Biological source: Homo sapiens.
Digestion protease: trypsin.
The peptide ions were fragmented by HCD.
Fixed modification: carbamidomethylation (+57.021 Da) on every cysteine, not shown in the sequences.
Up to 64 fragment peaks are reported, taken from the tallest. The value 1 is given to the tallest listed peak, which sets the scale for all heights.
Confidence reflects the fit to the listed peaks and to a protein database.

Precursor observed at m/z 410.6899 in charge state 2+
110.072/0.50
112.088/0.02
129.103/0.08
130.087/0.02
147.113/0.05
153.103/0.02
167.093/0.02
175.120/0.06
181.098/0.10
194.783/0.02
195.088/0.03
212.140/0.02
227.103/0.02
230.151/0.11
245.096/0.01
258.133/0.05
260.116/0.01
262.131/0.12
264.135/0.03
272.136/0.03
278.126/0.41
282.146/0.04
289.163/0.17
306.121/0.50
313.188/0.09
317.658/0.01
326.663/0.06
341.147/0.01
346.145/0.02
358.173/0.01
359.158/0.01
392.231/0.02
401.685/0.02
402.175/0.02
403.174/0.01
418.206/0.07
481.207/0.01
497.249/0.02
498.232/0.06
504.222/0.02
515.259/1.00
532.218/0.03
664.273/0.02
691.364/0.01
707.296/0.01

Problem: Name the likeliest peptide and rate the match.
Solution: {"[-17.0265]-QGHPENR": "very high, 99%"}

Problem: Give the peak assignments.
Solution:
mz,ion
175.120,y(1) +R
289.163,y(2) +N
418.206,y(3) +E
515.259,y(4) +P
258.133,y(4)++
326.663,y(5)++ +H
306.121,b(3) +[-17.0265]-QGH
403.174,b(4) +P
532.218,b(5) +E
272.136,y(2)-NH3
497.249,y(4)-H2O
498.232,y(4)-NH3
317.658,y(5)-H2O++
278.126,a(3)
504.222,a(5)
401.685,precursor-H2O++
402.175,precursor-NH3++
167.093,internal GH-CO
195.088,internal GH
227.103,internal PE
341.147,internal PEN
110.072,immonium H
112.088,immonium R-NH3

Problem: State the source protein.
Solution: Selenoprotein P (SELENOP, P49908), residues 255 to 261.

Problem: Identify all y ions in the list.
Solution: y1, y2, y3, y4 and y5.

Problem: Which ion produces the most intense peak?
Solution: m/z 515.259 is assigned as y(4), that is, the last 4 residues (PENR), charge 1+.

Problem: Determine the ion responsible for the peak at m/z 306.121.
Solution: mz=306.121; ion=b(3); description=the first 3 residues (QGH), charge 1+